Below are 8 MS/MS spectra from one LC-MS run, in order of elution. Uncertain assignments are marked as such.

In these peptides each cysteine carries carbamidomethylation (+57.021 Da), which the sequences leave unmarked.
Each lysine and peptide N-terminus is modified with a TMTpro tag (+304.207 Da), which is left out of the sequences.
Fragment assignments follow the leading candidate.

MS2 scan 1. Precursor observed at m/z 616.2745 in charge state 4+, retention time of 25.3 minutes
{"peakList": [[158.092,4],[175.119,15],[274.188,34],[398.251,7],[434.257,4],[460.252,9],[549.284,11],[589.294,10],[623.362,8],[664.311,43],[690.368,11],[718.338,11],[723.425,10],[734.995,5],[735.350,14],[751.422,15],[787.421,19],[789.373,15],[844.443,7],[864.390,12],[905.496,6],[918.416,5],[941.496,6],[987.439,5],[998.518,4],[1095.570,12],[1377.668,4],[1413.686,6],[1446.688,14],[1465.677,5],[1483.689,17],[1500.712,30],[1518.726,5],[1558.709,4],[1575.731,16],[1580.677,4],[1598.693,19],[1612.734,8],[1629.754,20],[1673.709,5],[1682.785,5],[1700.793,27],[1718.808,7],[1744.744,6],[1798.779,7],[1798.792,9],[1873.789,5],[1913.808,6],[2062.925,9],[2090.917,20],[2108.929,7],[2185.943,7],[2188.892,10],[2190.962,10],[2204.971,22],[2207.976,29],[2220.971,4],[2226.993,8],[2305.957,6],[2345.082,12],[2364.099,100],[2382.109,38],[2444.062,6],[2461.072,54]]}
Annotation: nothing assigned
Matches: no reliable match

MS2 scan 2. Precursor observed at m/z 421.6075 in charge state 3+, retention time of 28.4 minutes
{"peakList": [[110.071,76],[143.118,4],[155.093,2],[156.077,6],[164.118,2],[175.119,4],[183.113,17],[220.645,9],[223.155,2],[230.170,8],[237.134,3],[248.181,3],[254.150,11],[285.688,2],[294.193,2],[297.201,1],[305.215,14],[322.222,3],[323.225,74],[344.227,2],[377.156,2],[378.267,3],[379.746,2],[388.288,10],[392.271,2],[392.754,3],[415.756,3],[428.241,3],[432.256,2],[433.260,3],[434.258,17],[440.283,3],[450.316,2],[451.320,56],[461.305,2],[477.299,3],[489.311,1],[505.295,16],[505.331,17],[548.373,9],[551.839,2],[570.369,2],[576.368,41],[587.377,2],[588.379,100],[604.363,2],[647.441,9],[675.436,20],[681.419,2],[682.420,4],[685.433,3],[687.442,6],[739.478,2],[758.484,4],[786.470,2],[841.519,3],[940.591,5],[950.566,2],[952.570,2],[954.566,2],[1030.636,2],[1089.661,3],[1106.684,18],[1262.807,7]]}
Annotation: nothing assigned
Matches: no confident match

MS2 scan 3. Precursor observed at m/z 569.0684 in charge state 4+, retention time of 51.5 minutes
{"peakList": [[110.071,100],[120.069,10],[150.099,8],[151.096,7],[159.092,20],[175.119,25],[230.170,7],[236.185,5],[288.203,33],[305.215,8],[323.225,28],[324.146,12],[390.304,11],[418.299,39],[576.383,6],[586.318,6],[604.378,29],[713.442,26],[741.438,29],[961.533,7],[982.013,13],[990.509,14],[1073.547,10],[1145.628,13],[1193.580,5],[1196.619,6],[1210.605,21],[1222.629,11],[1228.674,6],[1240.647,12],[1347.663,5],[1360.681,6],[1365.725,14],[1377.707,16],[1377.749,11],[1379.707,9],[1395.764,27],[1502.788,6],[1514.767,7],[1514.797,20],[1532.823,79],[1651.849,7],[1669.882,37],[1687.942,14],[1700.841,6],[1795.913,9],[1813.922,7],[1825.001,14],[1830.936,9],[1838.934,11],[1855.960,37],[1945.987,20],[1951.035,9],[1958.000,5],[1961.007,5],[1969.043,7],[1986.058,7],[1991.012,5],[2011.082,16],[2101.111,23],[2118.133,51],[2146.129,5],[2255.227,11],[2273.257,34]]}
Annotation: nothing assigned
Matches: unidentified

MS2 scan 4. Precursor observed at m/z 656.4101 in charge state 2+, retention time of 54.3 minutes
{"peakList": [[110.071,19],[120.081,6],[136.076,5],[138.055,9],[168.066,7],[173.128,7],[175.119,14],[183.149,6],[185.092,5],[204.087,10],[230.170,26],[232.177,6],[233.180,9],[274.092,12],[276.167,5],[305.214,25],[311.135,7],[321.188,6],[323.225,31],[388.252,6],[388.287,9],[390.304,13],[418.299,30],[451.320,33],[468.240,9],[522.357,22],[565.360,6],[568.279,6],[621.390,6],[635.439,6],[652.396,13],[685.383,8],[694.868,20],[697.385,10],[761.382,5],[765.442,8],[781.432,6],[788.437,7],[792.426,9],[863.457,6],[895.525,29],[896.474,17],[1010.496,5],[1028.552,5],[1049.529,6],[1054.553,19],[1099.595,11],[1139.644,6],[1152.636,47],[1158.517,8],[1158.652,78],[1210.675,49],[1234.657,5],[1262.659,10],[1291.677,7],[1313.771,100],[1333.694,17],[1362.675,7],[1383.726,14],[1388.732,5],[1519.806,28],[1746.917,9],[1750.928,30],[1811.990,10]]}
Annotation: 451.320 is y1; 418.299 is b1; 305.214 is intact tag; 522.357 is y2; 390.304 is a1; 781.432 is y5
Matches:
* LLSDGAK: tentative

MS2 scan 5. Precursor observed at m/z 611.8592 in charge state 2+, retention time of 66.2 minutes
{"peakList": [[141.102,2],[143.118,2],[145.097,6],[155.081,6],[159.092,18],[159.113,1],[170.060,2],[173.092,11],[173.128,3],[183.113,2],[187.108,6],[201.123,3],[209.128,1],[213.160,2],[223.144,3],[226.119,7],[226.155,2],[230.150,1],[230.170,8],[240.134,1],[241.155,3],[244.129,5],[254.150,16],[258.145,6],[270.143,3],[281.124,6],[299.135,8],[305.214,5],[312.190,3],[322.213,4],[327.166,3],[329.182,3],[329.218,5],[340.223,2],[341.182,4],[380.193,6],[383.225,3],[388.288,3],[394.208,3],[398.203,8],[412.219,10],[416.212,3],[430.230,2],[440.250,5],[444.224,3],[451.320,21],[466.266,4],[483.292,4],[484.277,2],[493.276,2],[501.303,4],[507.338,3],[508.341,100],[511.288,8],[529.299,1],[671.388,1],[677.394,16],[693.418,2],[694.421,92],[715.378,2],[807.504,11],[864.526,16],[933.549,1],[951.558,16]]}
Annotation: nothing assigned
Matches: no reliable match

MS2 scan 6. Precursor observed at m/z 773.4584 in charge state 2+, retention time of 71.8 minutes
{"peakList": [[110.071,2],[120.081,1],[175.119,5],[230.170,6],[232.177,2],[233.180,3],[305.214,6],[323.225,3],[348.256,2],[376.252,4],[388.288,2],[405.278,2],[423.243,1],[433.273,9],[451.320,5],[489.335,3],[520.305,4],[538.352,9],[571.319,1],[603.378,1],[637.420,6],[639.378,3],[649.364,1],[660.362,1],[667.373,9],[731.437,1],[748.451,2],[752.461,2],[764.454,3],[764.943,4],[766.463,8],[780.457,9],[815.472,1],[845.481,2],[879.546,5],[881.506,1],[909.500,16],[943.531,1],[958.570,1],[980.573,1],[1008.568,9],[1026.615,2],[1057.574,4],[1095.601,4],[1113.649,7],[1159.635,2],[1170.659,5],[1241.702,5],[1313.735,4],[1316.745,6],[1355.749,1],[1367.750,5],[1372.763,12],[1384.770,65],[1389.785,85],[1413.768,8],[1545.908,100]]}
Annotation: 1545.908 is precursor; 305.214 is intact tag; 1170.659 is y10; 175.119 is y1; 1057.574 is y9; 376.252 is b1; 764.943 is precursor-NH3 2+; 764.454 is precursor-H2O 2+; 489.335 is b2; 845.481 is b5; 348.256 is a1; 1159.635 is b8; 731.437 is b4; 603.378 is b3; 571.319 is y5-NH3; 943.531 is y8; 815.472 is y7; 958.570 is b6
Matches:
* AINQNLNSVLR: fairly confident
PTMs: only the fixed ones
Mass error: +4.1 ppm
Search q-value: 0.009
Species: Rattus norvegicus
Order not fixed by the main ion series: N7-S8, V9-L10
Likely co-fragmented peptide: QSFIEVSK/2 at m/z 773.46, with 451.320 is y1; 520.305 is b2; 538.352 is y2; 637.420 is y3; 667.373 is b3; 766.463 is y4; 780.457 is b4; 879.546 is y5; 909.500 is b5; 1008.568 is b6; 1026.615 is y6; 1095.601 is b7; 1113.649 is y7

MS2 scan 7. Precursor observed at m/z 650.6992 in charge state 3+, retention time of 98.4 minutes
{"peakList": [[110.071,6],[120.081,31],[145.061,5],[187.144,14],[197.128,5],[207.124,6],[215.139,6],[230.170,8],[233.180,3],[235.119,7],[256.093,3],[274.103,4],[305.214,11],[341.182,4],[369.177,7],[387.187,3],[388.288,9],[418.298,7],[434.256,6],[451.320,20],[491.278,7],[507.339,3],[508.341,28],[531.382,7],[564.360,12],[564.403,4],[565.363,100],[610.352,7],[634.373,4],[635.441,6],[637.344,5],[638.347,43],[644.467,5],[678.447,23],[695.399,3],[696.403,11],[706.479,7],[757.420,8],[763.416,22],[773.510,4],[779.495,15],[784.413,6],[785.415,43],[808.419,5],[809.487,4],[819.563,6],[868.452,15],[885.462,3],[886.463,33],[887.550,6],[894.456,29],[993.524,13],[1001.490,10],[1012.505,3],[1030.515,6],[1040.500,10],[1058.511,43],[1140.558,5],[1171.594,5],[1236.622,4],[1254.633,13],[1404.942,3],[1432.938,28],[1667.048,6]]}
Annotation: nothing assigned
Matches: unknown

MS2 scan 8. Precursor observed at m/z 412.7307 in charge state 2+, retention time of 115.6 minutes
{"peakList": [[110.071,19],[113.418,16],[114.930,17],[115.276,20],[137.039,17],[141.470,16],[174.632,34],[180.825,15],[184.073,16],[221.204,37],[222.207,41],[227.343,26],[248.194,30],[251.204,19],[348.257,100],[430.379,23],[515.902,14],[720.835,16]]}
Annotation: nothing assigned
Matches: none found

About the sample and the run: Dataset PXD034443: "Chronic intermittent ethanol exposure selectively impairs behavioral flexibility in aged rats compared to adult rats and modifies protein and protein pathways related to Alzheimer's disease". The sample under study is from Rattus norvegicus. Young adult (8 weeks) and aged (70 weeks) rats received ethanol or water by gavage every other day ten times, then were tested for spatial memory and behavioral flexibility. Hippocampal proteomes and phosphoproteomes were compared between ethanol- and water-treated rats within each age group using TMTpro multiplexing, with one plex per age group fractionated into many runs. Experimental condition: material: hippocampus; time: young adult (8 weeks old at start); tmt mix: ethanol gavage and water gavage rats; fraction: 8. Proteins were digested with trypsin. For these measurements the instrument was Q Exactive HF.